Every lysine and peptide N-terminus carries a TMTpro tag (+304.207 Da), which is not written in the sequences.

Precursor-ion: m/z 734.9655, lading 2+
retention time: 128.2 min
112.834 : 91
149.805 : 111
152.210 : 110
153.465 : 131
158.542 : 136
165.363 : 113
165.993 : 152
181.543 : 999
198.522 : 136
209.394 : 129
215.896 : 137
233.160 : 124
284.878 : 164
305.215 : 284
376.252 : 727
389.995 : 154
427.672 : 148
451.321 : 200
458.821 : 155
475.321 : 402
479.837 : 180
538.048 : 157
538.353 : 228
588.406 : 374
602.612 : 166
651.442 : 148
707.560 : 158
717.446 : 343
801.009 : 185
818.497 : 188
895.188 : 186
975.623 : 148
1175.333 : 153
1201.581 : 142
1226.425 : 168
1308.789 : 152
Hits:
  AVIETLSK (confidence 99%)
Modified residues: only the fixed ones
Elemental formula: C54[13C]14H119N11[15N]4O19
Theoretical neutral mass: 1467.9158 Da
Share of listed intensity explained: 38%
Source protein: Membrane associated guanylate kinase-like protein (Mpp3, Q6XE40)
Species: Mus musculus
Ions assigned: 451.321 y1, 538.353 y2, 651.442 y3, 376.252 b1, 475.321 b2, 588.406 b3, 717.446 b4, 818.497 b5, 305.215 whole tag

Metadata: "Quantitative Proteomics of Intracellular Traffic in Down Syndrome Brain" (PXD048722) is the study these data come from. The sample was obtained from Mus musculus. Enzyme used for proteolysis: trypsin. What were the spectra measured on? Orbitrap Fusion.